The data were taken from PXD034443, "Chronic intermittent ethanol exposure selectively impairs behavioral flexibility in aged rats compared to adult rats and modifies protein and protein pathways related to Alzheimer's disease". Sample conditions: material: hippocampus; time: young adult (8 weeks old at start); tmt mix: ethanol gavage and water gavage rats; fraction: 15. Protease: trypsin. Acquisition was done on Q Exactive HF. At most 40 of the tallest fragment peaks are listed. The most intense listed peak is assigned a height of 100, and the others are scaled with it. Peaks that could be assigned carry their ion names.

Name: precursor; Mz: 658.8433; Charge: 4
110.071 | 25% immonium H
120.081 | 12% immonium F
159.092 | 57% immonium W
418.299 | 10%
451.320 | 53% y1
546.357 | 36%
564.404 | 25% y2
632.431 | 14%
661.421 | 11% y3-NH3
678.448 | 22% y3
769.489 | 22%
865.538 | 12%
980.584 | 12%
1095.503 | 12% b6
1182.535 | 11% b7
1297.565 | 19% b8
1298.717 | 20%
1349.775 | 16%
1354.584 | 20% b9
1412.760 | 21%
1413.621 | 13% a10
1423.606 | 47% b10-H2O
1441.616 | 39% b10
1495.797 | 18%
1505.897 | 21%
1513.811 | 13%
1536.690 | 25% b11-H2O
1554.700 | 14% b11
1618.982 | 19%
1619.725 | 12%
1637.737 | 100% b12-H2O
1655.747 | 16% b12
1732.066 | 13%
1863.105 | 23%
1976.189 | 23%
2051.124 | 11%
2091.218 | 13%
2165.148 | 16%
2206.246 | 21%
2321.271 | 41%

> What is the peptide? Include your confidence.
{"[TMTpro]-QFMC[Carbamidomethyl]SHSDGSLTLWNLK[TMTpro]": 0.99}

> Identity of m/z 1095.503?
You are looking at b6 at m/z 1095.503, which corresponds to the first 6 residues (QFMCSH), charge 1+.